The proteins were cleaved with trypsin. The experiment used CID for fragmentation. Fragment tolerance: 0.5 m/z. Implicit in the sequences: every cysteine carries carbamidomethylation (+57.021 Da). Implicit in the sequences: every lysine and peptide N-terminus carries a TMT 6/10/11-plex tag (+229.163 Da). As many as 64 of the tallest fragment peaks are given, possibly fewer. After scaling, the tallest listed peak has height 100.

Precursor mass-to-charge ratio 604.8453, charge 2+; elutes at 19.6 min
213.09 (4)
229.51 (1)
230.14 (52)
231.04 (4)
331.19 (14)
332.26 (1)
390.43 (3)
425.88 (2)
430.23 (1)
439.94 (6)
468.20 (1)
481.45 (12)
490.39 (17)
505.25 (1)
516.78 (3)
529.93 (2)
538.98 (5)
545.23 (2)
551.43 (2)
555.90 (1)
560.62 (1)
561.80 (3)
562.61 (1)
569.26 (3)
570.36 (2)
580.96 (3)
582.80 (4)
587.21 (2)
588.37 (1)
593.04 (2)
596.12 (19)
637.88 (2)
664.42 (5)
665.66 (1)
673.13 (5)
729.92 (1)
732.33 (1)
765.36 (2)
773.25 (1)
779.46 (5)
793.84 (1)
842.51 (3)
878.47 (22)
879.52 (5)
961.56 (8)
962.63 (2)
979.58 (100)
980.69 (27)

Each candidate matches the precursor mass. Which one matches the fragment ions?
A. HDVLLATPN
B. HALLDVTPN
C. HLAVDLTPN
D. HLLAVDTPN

B.

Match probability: 99%
Peak labels: {"979.58": "b_7", "230.14": "y_2", "980.69": "b_7+i", "878.47": "b_6", "596.12": "precursor-H2O²⁺", "490.39": "b_7²⁺", "331.19": "y_3", "481.45": "b_7-H2O²⁺", "961.56": "b_7-H2O", "664.42": "b_4", "779.46": "b_5", "879.52": "b_6+i", "213.09": "y_2-NH3", "842.51": "y_8", "962.63": "b_7-H2O+i", "545.23": "y_5", "551.43": "b_3"}